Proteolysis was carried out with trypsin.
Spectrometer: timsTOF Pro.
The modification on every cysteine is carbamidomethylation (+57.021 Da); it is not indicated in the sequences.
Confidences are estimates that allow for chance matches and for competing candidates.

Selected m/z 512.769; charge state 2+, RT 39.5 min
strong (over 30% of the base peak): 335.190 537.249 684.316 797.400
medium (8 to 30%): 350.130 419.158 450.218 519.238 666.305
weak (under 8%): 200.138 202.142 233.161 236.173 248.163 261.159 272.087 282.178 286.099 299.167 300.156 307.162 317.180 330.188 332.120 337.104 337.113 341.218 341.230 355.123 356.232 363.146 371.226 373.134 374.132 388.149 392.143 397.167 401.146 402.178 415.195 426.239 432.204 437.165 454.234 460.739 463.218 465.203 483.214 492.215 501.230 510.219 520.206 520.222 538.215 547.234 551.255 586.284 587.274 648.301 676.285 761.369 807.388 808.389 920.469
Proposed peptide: NLLFSDSTK 99%
Elemental formula: C45H73N11O16 | Backbone bonds with an ion: 6 of 8 | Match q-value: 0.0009
Labelled peaks: {"a2": 200.14, "y2": 248.16, "LF internal": 261.16, "y3-H2O": 317.18, "y3": 335.19, "b3": 341.22, "y4-H2O": 432.20, "FSDS internal": 437.17, "y4": 450.22, "LFSD internal": 463.22, "y5-H2O": 519.24, "y5-NH3": 520.22, "y5": 537.25, "y6-H2O": 666.31, "y6": 684.32, "y7": 797.40}